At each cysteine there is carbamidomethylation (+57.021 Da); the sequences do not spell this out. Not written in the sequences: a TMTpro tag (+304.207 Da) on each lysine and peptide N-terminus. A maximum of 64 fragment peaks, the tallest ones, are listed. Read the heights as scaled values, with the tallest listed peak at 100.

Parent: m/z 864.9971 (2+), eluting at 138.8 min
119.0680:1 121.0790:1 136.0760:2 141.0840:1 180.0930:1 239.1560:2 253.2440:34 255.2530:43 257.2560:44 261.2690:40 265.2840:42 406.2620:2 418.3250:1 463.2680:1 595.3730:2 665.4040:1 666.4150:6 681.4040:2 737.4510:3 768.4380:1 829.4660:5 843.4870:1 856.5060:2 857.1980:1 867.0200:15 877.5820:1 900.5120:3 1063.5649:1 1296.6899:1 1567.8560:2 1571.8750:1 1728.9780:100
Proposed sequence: TIFAYFSGSK, highly likely
Modified residues: only the fixed ones | Monoisotopic mass: 1727.9744 Da | Share of listed intensity explained: 34%
Fragment annotation:
136.0760,Y immonium
406.2620,b1
595.3730,y3
666.4150,b3
737.4510,b4
829.4660,y5
900.5120,b5
1063.5649,y7
1728.9780,precursor

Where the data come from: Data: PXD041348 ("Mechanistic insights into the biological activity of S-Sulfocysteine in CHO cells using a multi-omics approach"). The analysed material came from Cricetulus griseus. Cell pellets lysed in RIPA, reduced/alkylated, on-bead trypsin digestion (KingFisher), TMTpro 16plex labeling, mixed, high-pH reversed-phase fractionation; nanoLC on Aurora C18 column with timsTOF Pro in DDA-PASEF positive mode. Sample details: run type: fraction series; strain: CHO-K1 GS; material: cells; extract: tryptic peptides, high pH reversed-phase fraction; fraction: fraction 4. The digesting enzyme was trypsin. Source instrument: timsTOF Pro.